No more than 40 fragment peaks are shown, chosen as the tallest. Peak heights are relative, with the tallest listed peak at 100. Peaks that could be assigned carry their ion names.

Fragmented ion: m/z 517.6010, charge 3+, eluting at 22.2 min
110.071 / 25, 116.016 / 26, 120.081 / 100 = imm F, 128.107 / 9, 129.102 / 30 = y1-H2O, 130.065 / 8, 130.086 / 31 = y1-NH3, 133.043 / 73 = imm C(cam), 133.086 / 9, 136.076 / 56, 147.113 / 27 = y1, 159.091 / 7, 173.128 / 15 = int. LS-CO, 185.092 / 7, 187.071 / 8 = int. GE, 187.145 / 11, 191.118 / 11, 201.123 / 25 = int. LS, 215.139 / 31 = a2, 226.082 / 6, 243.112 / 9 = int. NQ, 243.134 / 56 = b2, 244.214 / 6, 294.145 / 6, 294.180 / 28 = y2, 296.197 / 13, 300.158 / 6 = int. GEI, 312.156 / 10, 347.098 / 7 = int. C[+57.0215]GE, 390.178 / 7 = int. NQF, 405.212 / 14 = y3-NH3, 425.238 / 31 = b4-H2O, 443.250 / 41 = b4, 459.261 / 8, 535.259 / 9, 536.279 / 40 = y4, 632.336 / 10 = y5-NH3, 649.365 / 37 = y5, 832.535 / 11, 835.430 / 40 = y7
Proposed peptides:
1. IELSLC[+57.0215]GEINQFK, probability 50%
2. IEISLC[+57.0215]GEINQFK, probability 50%
Observed mass: 1549.781 Da

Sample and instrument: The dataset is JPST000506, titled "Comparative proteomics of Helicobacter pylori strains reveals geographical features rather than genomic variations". Conditions of this sample: organism: Helicobacter pylori. Proteolysis was carried out with trypsin.